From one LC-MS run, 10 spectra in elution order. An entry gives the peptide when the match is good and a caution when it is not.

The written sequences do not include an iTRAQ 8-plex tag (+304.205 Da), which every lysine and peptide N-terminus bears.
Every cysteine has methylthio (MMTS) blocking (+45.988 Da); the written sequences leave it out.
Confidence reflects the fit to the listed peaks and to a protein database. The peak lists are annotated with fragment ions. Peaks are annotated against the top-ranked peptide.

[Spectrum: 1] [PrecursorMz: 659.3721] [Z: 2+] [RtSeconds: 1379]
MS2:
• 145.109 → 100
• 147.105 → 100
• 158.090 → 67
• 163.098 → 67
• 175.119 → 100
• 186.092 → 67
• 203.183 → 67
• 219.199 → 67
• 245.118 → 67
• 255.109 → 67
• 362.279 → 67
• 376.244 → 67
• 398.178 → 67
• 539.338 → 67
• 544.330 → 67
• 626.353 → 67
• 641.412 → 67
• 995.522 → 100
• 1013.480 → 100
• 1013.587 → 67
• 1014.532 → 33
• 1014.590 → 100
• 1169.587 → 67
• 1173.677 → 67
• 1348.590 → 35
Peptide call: no confident match
Observed mass: 1316.730 Da

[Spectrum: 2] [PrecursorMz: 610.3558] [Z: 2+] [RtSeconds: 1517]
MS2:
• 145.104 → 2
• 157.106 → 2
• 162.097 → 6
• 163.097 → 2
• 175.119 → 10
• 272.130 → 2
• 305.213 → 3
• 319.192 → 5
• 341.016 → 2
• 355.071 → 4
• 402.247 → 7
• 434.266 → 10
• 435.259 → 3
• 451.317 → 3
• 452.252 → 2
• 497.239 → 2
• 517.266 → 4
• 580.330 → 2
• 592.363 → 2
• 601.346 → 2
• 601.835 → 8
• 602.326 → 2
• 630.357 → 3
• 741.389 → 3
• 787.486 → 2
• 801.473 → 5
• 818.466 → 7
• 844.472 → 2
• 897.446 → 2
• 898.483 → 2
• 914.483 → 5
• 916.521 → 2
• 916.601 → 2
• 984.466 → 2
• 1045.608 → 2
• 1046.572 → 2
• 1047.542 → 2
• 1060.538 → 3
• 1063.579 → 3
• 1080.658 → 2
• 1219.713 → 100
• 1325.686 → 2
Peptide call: unassigned
Observed mass: 1218.697 Da

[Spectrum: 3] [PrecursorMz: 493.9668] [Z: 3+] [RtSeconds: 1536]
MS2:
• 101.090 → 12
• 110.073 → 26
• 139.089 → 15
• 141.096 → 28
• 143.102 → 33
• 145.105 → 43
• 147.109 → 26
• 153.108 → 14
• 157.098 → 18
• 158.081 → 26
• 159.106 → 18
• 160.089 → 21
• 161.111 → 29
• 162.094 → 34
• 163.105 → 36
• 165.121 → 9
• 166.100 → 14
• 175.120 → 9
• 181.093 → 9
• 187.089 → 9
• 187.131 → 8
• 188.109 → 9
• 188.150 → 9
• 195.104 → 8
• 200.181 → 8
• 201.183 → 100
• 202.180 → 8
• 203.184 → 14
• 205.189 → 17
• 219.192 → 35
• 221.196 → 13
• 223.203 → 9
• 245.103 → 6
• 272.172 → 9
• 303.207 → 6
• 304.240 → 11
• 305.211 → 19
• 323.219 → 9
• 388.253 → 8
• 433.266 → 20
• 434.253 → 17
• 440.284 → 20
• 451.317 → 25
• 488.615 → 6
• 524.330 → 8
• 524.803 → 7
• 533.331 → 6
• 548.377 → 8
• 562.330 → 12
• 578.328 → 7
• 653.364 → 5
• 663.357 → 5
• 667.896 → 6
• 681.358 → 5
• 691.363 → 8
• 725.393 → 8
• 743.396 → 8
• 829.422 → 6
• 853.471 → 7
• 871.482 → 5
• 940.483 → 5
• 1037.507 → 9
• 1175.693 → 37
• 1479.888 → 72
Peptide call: no peptide assigned
Observed mass: 1478.879 Da

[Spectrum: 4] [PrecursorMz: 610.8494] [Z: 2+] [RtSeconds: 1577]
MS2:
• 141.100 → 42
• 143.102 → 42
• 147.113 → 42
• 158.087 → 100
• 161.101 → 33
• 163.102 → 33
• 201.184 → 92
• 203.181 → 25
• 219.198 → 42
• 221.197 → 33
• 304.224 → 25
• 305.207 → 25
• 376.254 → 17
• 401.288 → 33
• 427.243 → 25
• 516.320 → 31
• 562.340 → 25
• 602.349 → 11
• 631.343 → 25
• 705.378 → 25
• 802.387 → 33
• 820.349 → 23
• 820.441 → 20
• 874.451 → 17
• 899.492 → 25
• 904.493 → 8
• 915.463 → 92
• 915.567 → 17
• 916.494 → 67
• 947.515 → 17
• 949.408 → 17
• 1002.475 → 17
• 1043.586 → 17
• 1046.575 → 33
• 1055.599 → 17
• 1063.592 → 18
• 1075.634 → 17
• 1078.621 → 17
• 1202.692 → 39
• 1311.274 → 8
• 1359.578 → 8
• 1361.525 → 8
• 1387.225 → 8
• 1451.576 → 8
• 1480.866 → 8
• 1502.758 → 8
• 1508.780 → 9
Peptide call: no confident match
Observed mass: 1219.684 Da

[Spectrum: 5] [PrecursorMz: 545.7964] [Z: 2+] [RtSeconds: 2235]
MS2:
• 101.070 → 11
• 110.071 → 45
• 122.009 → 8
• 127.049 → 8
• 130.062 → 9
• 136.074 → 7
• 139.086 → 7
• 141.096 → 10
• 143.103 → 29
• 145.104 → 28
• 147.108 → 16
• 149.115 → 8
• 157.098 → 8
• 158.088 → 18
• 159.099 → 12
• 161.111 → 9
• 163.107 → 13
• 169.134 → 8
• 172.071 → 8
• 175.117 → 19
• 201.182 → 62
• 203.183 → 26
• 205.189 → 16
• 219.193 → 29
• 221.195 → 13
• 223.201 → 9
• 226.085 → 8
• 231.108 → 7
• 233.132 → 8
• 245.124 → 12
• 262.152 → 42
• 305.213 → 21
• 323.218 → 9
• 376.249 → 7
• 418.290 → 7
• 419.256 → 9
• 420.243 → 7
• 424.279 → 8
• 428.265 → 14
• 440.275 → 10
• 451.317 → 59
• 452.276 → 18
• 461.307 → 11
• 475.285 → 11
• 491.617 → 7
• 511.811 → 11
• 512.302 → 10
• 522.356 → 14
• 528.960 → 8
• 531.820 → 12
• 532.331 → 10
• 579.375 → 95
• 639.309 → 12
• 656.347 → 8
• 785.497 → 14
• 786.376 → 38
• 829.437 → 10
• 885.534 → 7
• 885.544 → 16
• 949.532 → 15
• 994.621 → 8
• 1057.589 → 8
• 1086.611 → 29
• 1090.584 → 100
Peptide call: no confident match
Observed mass: 1089.578 Da

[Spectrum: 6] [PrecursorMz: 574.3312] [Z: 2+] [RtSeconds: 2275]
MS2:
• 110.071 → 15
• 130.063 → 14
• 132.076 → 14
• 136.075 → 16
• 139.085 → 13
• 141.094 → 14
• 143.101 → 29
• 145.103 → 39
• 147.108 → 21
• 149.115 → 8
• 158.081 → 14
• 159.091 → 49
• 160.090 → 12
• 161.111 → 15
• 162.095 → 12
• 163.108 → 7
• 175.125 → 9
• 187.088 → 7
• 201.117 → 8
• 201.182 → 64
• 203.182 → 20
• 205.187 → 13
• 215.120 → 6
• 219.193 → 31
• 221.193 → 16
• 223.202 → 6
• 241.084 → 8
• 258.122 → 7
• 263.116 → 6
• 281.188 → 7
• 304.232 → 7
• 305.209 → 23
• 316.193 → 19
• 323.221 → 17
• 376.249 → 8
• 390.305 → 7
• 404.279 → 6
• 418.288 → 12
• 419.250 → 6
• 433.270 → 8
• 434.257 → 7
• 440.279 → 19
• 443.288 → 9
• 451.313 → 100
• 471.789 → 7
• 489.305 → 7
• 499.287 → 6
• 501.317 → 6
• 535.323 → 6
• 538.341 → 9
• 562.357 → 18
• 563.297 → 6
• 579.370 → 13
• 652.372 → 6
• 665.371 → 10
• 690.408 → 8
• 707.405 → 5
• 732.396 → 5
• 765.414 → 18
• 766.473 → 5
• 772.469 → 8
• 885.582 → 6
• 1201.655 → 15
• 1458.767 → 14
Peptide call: no confident match
Observed mass: 1146.648 Da

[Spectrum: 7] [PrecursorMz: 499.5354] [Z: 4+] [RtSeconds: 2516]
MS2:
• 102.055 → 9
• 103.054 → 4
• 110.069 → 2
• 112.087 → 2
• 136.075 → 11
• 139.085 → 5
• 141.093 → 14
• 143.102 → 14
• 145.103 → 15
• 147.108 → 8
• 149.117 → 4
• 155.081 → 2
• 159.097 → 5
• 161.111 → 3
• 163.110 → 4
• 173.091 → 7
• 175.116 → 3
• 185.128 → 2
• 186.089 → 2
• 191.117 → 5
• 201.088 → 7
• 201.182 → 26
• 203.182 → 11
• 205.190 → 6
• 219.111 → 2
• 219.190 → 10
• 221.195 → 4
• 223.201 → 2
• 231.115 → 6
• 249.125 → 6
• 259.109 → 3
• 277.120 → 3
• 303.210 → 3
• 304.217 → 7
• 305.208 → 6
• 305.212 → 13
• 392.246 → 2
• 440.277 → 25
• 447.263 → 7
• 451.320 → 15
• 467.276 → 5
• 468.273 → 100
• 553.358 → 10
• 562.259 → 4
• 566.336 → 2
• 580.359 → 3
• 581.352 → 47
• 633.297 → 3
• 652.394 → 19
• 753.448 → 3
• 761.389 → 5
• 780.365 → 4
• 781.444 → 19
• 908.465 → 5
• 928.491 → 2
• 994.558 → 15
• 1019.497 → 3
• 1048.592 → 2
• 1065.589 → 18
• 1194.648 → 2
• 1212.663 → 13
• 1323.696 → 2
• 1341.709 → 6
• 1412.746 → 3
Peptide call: no reliable match
Observed mass: 1994.112 Da

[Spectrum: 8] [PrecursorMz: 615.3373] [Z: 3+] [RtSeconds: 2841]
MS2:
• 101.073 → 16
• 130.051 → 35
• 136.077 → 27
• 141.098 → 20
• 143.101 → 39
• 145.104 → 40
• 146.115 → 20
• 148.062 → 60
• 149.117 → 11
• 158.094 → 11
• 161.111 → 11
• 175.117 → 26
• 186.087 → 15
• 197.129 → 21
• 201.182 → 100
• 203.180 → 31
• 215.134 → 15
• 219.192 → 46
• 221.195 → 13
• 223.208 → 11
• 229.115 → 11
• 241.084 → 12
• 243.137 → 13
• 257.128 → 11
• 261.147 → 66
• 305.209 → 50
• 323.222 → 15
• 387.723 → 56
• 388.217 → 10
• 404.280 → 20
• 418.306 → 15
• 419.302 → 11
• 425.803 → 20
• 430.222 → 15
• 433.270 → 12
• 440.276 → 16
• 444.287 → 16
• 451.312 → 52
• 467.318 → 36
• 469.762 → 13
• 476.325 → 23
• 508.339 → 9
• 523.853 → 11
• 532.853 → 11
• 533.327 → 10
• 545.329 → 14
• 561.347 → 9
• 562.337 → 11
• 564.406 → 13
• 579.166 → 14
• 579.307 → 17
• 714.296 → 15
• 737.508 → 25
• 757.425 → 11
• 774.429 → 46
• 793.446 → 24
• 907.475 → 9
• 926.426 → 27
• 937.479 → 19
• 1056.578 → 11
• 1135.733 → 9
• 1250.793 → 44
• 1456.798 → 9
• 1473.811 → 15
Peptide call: none found
Observed mass: 1842.990 Da

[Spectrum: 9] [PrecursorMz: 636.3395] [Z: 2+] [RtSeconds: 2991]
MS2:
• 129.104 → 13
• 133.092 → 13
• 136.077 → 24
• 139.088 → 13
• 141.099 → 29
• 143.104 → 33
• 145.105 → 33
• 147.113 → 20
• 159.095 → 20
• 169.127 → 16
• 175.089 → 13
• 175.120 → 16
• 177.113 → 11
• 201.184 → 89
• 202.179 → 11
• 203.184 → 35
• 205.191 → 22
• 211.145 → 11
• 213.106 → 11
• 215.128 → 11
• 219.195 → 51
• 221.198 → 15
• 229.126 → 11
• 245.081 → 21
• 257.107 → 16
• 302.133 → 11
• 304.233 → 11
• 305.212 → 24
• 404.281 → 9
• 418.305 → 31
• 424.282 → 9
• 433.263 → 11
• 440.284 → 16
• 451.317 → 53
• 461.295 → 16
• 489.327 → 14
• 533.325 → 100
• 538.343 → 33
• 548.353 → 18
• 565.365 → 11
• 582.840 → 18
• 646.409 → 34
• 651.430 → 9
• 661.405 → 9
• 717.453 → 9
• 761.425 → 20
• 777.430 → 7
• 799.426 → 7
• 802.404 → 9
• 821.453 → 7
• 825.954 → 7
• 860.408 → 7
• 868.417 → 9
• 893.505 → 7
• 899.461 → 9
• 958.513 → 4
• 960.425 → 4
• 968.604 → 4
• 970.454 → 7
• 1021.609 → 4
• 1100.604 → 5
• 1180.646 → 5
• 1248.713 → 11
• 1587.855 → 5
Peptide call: no reliable match
Observed mass: 1270.664 Da

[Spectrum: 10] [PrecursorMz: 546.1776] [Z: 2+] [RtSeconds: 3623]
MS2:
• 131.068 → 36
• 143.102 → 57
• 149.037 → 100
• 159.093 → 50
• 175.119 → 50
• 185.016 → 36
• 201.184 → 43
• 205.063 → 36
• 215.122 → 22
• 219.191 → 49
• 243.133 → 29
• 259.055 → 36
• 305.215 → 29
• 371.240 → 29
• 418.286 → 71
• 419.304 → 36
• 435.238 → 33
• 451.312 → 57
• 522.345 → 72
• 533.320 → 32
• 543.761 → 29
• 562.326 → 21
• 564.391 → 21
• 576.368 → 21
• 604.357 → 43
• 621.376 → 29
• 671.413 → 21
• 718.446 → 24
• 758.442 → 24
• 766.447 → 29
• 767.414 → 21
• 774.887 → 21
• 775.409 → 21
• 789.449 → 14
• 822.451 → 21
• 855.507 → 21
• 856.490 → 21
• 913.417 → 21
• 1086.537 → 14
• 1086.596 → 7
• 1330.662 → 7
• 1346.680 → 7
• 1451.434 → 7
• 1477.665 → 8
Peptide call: unidentified
Observed mass: 1090.341 Da

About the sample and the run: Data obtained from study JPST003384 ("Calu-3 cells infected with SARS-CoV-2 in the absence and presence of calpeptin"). Sample organism: Homo sapiens. Experimental condition: strain: Calu-3; material: cells. Digested with trypsin. MS instrument: TripleTOF 5600.